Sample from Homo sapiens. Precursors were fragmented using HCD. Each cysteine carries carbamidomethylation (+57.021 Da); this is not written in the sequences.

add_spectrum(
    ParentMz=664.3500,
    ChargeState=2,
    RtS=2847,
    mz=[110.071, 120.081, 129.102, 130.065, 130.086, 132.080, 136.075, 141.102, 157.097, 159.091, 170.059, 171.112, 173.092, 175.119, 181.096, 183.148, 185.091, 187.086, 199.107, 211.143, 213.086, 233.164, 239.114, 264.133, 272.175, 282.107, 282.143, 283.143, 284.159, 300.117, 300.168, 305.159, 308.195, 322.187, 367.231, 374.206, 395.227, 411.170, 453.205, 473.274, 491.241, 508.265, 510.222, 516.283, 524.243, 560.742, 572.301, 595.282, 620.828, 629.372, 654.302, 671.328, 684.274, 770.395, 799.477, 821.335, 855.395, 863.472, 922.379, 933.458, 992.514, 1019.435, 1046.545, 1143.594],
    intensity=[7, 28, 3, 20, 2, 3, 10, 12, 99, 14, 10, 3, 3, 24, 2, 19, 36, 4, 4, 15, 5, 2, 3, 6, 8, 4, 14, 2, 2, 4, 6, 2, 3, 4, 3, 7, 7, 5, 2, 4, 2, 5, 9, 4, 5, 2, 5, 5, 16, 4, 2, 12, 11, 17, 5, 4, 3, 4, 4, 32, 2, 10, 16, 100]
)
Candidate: SPPLYVYWFR
ID confidence: 0.90
Mods: none
Elemental formula: C68H90N14O14
Calculated mass: 1326.6761 Da
Share of listed intensity explained: 73%
Bonds covered: 9 of 9
Observed mass: 1326.685 Da
Residues whose order the peaks leave open: none
Peak identities:
m/z 175.119: y1
m/z 322.187: y2
m/z 508.265: y3
m/z 671.328: y4
m/z 770.395: y5
m/z 933.458: y6
m/z 1046.545: y7
m/z 1143.594: y8
m/z 572.301: y8++
m/z 620.828: y9++
m/z 185.091: b2
m/z 282.143: b3
m/z 395.227: b4
m/z 305.159: y2-NH3
m/z 491.241: y3-NH3
m/z 654.302: y4-NH3
m/z 264.133: b3-H2O
m/z 157.097: a2
m/z 367.231: a4
m/z 183.148: int PL-CO
m/z 211.143: int PL
m/z 308.195: int PPL
m/z 374.206: int PLY
m/z 473.274: int PLYV
m/z 120.081: imm. F
m/z 136.075: imm. Y
m/z 159.091: imm. W